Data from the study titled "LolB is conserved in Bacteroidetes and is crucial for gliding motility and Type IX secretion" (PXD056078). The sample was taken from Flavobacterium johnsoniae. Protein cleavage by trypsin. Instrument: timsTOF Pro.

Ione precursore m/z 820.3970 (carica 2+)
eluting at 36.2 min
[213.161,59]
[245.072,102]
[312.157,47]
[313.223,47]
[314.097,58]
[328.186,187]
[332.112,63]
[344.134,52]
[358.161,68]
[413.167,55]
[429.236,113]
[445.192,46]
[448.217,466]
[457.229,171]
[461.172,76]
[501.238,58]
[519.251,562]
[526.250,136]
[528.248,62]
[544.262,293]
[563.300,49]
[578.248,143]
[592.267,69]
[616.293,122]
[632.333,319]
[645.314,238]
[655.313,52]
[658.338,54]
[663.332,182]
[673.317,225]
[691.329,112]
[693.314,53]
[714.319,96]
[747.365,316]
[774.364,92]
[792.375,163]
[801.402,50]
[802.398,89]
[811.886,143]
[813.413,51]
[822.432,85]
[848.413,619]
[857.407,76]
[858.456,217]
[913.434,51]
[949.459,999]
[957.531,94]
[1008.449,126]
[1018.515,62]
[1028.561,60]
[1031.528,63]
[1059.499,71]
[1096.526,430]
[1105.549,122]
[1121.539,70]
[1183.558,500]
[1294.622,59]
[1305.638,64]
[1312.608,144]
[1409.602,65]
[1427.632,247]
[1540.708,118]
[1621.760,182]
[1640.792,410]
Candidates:
1. VLDESFTTDLAGESR, 99%
Formula: C69H110N18O28
Calculated monoisotopic mass: 1638.7737 Da
Explained intensity: 69%
Bonds covered: 11 of 14
From protein: Hydrophobic/amphiphilic exporter-1, HAE1 family/multidrug efflux pump (SAMN05444388_11042, A0A1M5SLD0)
Order not fixed by the main ion series: G12-R15
Fragment matches: b_2 213.16; b_3 328.19; int(LDE) 358.16; a_4 429.24; int(LDES) 445.19; y_4 448.22; b_4 457.23; y_5-H2O 501.24; y_5 519.25; b_5-H2O 526.25; b_5 544.26; y_6 632.33; a_6 663.33; b_6-H2O 673.32; b_6 691.33; y_13^2 714.32; y_7 747.37; b_7-H2O 774.36; b_7 792.38; prec-NH3^2 811.89; y_8 848.41; y_9 949.46; b_9 1008.45; y_10 1096.53; b_10 1121.54; y_11 1183.56; y_12 1312.61; y_13-H2O 1409.60; y_13 1427.63; y_14 1540.71